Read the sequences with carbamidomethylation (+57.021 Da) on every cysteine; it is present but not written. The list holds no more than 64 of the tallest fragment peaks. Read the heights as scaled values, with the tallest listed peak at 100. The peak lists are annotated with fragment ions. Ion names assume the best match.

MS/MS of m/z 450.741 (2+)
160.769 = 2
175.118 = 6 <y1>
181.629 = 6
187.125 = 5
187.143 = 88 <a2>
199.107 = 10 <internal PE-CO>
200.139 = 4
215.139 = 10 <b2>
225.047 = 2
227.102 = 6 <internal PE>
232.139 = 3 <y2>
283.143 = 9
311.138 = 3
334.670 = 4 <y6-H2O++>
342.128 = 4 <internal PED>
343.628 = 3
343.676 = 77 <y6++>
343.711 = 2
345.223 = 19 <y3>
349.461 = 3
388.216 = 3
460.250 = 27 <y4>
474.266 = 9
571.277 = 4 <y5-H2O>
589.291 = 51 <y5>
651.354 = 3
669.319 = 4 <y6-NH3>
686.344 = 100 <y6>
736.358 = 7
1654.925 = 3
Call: TIPEDLGR
Probability correct: 99%
Other contenders: nothing close
Formula: C38H65N11O14 | Calculated monoisotopic mass: 899.4712 Da | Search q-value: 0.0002 | From protein: Phospholipid-transporting ATPase NEO1 (NEO1, P40527) | Species: Saccharomyces cerevisiae | Cleavage: one end was not made by the enzyme

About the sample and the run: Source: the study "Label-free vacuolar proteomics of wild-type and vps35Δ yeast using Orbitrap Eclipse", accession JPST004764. The origin of the sample is Saccharomyces cerevisiae. Conditions of this sample: strain: BY4741; material: isolated vacuoles; genotype: vps35 deletion; time: stationary phase. Peptides were produced with trypsin as the protease. For these measurements the instrument was Orbitrap Eclipse and fragmentation was done by HCD.